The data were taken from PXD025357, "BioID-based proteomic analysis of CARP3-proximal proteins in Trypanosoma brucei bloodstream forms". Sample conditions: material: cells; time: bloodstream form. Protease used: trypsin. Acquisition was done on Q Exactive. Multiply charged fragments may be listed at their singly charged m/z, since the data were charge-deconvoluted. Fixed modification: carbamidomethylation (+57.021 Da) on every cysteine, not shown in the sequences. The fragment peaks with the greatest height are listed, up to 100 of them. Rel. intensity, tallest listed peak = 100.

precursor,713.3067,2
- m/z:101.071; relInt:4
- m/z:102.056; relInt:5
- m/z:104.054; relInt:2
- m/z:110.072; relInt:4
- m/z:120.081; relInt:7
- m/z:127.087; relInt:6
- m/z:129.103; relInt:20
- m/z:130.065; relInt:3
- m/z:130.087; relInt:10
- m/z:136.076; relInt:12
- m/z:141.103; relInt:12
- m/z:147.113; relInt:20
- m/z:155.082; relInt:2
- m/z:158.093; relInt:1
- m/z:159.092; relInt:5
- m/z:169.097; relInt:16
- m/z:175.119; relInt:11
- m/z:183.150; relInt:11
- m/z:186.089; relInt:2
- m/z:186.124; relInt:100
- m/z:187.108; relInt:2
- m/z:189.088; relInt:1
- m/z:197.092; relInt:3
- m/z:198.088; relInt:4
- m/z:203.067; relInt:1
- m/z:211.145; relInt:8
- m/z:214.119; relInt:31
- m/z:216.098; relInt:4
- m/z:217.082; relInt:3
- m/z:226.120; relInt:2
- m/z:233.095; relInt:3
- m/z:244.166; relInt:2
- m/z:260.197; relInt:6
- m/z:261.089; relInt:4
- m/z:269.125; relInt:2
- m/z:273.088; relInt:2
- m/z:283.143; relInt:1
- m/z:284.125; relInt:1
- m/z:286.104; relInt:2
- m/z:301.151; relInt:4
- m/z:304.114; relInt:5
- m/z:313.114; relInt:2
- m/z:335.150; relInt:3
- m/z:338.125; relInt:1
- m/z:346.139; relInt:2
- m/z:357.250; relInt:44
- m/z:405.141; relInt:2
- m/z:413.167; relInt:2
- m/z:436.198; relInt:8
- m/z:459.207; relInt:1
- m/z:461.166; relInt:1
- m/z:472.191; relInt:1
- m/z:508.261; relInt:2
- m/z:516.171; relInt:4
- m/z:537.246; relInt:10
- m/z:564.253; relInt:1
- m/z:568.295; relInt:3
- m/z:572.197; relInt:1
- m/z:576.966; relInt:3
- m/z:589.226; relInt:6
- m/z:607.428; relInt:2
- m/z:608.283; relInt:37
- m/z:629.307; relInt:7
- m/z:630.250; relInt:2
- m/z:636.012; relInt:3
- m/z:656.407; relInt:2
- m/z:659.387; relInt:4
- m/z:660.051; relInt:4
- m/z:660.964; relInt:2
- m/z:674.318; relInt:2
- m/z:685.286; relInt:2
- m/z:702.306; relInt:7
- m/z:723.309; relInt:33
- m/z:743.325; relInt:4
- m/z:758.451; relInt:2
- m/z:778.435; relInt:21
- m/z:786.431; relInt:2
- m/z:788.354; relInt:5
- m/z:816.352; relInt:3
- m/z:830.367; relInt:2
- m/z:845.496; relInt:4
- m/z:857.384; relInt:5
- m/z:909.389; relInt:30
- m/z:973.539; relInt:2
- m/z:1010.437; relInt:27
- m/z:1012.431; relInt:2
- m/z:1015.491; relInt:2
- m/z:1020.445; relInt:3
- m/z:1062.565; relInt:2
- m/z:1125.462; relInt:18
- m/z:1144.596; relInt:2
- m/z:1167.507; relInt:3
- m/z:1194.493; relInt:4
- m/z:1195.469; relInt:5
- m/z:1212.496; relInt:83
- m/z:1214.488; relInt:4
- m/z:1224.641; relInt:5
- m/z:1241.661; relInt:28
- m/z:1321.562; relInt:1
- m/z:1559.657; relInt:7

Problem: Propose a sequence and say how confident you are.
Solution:
  NVSDTWDATTCR (confident, 99%)

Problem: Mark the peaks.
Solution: 186.124: a2 | 1212.496: y10 | 608.283: y5 | 723.309: y6 | 214.119: b2 | 909.389: y7 | 1010.437: y8 | 1125.462: y9 | 169.097: int. VS-H2O | 175.119: y1 | 537.246: y4 | 436.198: y3 | 159.092: Imm-W | 304.114: int. SDT | 1195.469: y10-NH3 | 1194.493: y10-H2O | 301.151: b3 | 197.092: b2-NH3 | 335.150: y2 | 217.082: int. DT | 187.108: int. VS | 286.104: int. SDT-H2O | 284.125: b3-NH3 | 189.088: int. DT-CO | 283.143: b3-H2O | 158.093: y1-NH3 | 203.067: int. SD